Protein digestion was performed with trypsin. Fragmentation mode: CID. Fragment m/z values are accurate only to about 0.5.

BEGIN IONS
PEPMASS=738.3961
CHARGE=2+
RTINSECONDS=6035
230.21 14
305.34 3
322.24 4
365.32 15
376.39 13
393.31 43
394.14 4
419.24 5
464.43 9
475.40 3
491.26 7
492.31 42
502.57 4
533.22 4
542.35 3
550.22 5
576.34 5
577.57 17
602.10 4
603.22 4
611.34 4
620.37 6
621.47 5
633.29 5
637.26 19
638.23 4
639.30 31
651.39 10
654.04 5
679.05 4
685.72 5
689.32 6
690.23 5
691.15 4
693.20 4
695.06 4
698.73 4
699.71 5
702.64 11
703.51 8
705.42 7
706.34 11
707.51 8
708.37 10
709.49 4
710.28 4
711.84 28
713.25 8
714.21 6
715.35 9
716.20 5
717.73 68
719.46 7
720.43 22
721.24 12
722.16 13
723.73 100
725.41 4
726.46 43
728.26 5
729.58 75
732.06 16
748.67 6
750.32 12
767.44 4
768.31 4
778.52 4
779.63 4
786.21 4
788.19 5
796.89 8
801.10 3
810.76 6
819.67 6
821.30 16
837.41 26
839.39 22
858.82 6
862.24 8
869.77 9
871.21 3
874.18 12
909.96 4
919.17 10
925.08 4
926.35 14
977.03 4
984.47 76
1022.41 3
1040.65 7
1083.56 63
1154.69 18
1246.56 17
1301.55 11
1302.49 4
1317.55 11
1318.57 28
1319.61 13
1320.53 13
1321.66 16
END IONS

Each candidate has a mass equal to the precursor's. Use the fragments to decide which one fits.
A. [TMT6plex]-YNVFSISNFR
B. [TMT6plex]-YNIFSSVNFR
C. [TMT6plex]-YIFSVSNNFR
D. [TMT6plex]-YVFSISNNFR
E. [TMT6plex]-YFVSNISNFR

It is D, [TMT6plex]-YVFSISNNFR. Matched b and y ion counts: 8 for A, 10 for B, 11 for C, 18 for D and 12 for E.

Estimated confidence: 0.99
Annotation: {"322.24": "y2", "365.32": "a1", "393.31": "b1", "394.14": "b1 M+1", "464.43": "a2", "492.31": "b2", "550.22": "y4", "611.34": "a3", "637.26": "y5", "638.23": "y5 M+1", "639.30": "b3", "708.37": "b4-18", "709.49": "b4-18 M+1", "726.46": "b4", "729.58": "p-18(2+)", "750.32": "y6", "837.41": "y7", "839.39": "b5", "926.35": "b6", "984.47": "y8", "1022.41": "b7-18", "1040.65": "b7", "1083.56": "y9", "1154.69": "b8", "1301.55": "b9", "1302.49": "b9 M+1"}